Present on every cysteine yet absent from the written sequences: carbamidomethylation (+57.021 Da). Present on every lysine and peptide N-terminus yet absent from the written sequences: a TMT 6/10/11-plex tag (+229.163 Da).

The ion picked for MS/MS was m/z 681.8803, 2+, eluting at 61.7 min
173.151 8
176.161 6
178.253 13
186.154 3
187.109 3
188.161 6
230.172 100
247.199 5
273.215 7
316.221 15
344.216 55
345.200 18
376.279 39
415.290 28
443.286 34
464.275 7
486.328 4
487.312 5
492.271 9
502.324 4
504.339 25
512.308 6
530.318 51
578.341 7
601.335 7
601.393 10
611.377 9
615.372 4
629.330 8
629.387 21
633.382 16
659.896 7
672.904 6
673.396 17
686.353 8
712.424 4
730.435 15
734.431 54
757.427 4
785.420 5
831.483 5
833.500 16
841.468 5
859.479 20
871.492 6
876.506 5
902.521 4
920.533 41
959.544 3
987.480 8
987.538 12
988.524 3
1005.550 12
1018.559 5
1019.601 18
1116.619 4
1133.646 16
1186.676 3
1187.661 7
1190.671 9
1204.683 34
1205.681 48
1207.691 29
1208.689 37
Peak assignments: 376.279 [y1], 578.341 [y3], 734.431 [y5], 871.492 [y6], 1018.559 [y7], 345.200 [b1], 492.271 [b2], 629.330 [b3], 686.353 [b4], 785.420 [b5], 987.480 [b7], 464.275 [a2], 601.335 [a3], 757.427 [a5], 230.172 [tag ion]
Matches:
1. DFHGVSDK (prob. 99%)
Modifications: only the fixed ones
Molecular formula: C55[13C]8H97N13[15N]2O18
Monoisotopic mass: 1361.7345 Da
Bond coverage: 6 of 7
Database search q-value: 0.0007
Protein match: Large ribosomal subunit protein uL5 (rplE, B8G1X8)
Location: 113-120
Observed mass: 1361.746 Da
Stretches of unproven order: S6-D7

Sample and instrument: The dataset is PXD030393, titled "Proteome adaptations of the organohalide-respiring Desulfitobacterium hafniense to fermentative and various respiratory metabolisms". The material is from Desulfitobacterium hafniense DCB-2. Sample details: strain: DCB-2; material: cells; extract: OFF-Gel peptide fraction; fraction: 03. Digestion enzyme: trypsin. Peptides were fragmented with HCD and the spectra were recorded on Orbitrap Fusion Lumos.